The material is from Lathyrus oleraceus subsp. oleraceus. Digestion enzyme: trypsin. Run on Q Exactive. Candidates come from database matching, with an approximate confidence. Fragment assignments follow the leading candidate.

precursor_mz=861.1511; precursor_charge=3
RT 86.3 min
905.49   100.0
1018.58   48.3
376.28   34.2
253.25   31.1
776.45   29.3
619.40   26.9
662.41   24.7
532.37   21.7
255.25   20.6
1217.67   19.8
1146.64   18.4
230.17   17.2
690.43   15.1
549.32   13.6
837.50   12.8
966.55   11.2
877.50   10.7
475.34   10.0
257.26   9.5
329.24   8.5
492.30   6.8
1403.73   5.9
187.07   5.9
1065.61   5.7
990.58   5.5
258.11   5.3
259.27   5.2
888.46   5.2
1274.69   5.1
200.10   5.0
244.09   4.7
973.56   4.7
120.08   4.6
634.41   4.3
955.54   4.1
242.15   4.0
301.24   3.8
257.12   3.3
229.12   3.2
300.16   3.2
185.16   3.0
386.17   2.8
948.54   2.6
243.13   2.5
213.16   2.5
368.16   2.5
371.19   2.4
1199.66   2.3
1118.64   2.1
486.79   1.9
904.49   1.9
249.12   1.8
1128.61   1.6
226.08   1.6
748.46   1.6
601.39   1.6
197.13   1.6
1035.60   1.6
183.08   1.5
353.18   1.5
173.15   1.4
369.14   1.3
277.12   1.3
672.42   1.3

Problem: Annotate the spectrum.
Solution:
* 376.28 = y1
* 475.34 = y2
* 532.37 = y3
* 619.40 = y4
* 690.43 = y5
* 837.50 = y6
* 966.55 = y7
* 1065.61 = y8
* 329.24 = b1
* 492.30 = b2
* 549.32 = b3
* 662.41 = b4
* 776.45 = b5
* 905.49 = b6
* 1018.58 = b7
* 1146.64 = b8
* 1217.67 = b9
* 1274.69 = b10
* 1403.73 = b11
* 601.39 = y4-H2O
* 672.42 = y5-H2O
* 948.54 = y7-H2O
* 888.46 = b6-NH3
* 1199.66 = b9-H2O
* 301.24 = a1
* 634.41 = a4
* 748.46 = a5
* 877.50 = a6
* 990.58 = a7
* 1118.64 = a8
* 185.16 = internal-LV-CO
* 187.07 = internal-GE
* 200.10 = internal-QA
* 213.16 = internal-LV
* 226.08 = internal-NE-H2O
* 229.12 = internal-VE
* 242.15 = internal-IQ
* 243.13 = internal-EI
* 244.09 = internal-NE
* 249.12 = internal-EF-CO
* 257.12 = internal-QAG
* 258.11 = internal-AGE
* 277.12 = internal-EF
* 300.16 = internal-GEL
* 353.18 = internal-EIQ-H2O
* 371.19 = internal-EIQ
* 386.17 = internal-QAGE
* 120.08 = imm. F
* 230.17 = cleaved tag

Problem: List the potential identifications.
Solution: {"(tmt)-VYGLNEIQAGELVEFASGVK(tmt)": 0.99}

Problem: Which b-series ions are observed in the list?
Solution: b1, b2, b3, b4, b5, b6, b7, b8, b9, b10 and b11.